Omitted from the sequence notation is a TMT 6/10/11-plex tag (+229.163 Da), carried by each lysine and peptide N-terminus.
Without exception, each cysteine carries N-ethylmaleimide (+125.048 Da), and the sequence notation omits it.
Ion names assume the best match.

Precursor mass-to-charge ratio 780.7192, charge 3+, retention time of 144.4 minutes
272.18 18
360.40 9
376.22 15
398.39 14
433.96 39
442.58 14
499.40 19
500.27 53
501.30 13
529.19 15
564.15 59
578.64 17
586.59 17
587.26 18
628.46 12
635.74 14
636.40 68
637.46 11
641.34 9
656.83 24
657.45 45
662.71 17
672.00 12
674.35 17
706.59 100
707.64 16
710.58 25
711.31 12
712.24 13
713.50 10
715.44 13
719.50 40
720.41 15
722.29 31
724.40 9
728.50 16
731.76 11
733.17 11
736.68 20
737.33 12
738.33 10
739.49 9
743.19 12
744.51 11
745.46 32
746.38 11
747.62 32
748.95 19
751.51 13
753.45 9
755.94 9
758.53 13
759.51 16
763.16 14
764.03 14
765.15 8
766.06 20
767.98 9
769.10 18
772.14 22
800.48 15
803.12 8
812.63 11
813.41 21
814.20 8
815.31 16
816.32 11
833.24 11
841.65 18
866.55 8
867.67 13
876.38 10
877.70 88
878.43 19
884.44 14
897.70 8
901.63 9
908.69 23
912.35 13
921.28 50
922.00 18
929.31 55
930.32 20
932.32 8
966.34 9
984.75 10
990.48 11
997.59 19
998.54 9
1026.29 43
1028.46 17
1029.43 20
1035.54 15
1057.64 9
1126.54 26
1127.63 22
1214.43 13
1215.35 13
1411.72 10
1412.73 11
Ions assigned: y2 272.18 | b9++ 499.40 | y3 500.27 | y3 iso1 501.30 | b10++ 564.15 | y4 587.26 | b5 641.34 | b11++ 656.83 | b12++ 706.59 | b6 712.24 | b7 813.41 | y5 815.31 | y5 iso1 816.32 | b8-H2O 866.55 | b14++ 877.70 | b8 884.44 | y14-H2O++ 897.70 | b15++ 921.28 | y6 929.31 | y6 iso1 930.32 | b9 997.59 | b9 iso1 998.54 | b16-H2O++ 1026.29 | y7 1028.46 | b10 1126.54 | b10 iso1 1127.63 | y8 1214.43 | b12 1411.72 | b12 iso1 1412.73
Possible peptides: {"GGSPLATALEWVNCSCPR": "99%"}
PTMs: only the fixed ones
Elemental formula: C99[13C]4H159N26[15N]O31S2
Calculated mass: 2339.1241 Da
Share of listed intensity explained: 41%
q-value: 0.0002
Measured neutral mass: 2339.136 Da
Order not fixed by the main ion series: G1-L5, P17-R18

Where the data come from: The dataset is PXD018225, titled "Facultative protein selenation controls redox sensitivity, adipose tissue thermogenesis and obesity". Sample: Mus musculus. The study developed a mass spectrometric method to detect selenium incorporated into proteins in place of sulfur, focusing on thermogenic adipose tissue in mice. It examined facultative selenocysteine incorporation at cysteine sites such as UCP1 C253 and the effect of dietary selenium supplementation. The protease here was trypsin. The instrument was LTQ Orbitrap Velos, and the fragmentation method was CID. The fragment scans are low resolution (about ±0.5 m/z).